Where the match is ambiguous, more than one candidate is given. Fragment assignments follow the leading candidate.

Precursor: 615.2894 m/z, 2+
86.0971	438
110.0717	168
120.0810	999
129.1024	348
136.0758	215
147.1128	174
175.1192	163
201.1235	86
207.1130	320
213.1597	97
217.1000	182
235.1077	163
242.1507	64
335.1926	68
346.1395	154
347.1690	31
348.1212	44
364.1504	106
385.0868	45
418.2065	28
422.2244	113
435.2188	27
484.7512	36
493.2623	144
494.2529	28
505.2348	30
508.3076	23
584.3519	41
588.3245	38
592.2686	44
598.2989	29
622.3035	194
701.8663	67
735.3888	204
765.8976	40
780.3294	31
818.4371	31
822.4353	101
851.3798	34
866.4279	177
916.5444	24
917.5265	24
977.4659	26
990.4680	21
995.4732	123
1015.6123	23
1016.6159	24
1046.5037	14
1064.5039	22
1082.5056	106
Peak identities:
147.1128: y1
335.1926: y3
422.2244: y4
493.2623: y5
622.3035: y6
735.3888: y7
866.4279: y8
995.4732: y9
1082.5056: y10
235.1077: b2
364.1504: b3
129.1024: y1-H2O
977.4659: y9-H2O
217.1000: b2-H2O
346.1395: b3-H2O
207.1130: a2
348.1212: int. SEM
86.0971: L/I immonium
120.0810: F immonium
Top candidate: FSEMLEASSTK (prob. 99%)
Elemental formula: C52H84N12O20S
Calculated mass: 1228.5646 Da
Intensity explained: 71%
Cleavages seen: 9 of 10
Stretches of unproven order: S9-T10

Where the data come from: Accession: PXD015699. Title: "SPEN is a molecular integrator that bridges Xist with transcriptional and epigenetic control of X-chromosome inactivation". The sample originates from Mus musculus. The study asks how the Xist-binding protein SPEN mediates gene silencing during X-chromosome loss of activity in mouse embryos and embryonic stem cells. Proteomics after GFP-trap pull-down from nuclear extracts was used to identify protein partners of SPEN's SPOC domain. Conditions of this sample: material: nuclear extract; extract: GFP-trap immunoprecipitate. Digestion protease: trypsin. Instrument used: Q Exactive HF-X. Fragmentation used: HCD.